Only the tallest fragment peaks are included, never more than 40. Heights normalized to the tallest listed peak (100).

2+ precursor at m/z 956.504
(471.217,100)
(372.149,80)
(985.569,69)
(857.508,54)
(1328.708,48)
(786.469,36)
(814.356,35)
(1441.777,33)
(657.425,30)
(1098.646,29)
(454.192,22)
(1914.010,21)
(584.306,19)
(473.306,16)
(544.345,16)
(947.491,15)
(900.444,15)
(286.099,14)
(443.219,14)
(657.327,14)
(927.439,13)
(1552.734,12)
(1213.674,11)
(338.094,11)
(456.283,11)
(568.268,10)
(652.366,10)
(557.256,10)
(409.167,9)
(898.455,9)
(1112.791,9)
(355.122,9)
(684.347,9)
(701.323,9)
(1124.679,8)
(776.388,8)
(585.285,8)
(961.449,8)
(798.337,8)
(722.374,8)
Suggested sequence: NQEVIDDLQAELANVLK
Confidence in the match: 99%
Modifications: none; Matched intensity: 74%; Bond coverage: 11 of 16; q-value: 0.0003; From protein: Dynein regulatory complex protein 10 (Iqcd, Q9D3V1); Location: 219-235; Measured neutral mass: 1910.993 Da; Stretches of unproven order: N1-E3, N14-K17
Interpreted peaks: b4 (471.217) | b3 (372.149) | y9 (985.569) | y8 (857.508) | y12 (1328.708) | y7 (786.469) | b7 (814.356) | y13 (1441.777) | y6 (657.425) | y10 (1098.646) | b4-NH3 (454.192) | b5 (584.306) | y4 (473.306) | y5 (544.345) | parent-H2O 2+ (947.491) | b8 (927.439) | y11 (1213.674) | y4-NH3 (456.283) | b3-NH3 (355.122)

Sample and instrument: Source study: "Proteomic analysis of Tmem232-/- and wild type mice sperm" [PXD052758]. Origin (species): Mus musculus. Sample details: material: sperm from caudal epididymis; time: 8 weeks old; multiplexed genotypes: Tmem232 knockout and wild type. The proteins were cleaved with trypsin. Acquisition instrument: timsTOF Pro. Fragment m/z values are singly charged equivalents where a charge could be assigned, and as recorded otherwise.